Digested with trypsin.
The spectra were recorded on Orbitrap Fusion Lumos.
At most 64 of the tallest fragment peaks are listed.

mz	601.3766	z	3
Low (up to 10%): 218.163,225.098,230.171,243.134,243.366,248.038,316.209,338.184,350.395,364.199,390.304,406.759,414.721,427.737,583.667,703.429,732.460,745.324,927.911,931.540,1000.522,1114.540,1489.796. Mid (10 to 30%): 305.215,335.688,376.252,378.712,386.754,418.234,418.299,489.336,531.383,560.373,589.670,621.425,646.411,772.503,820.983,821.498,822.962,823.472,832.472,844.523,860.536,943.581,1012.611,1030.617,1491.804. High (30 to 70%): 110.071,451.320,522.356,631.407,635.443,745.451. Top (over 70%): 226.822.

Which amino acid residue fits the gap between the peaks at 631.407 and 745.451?
The match is asparagine (N): gap 114.044, residue mass 114.043.

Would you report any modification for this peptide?
Yes, it is modified: a TMTpro tag on the N-terminus and a TMTpro tag on K12.

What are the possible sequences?
[TMTpro]-ALAANVVSHLAK[TMTpro]
Probability: 0.99
Alternative assignments: -

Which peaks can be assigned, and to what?
110.071 immonium H | 225.098 int(SH) | 305.215 cleaved tag | 338.184 int(SHL) | 376.252 b1 | 386.754 y4^2 | 451.320 y1 | 489.336 b2 | 522.356 y2 | 560.373 b3 | 631.407 b4 | 635.443 y3 | 745.451 b5 | 772.503 y4 | 844.523 b6 | 943.581 b7 | 1012.611 b8-H2O | 1030.617 b8

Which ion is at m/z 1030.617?
The ion at m/z 1030.617 is b8, corresponding to the first 8 residues (ALAANVVS), charge 1+.

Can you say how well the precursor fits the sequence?
The theoretical m/z is 601.3763, which gives an error of +0.5 ppm.

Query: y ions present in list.
y1, y2, y3 and y4.

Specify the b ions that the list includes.
b1, b2, b3, b4, b5, b6, b7 and b8.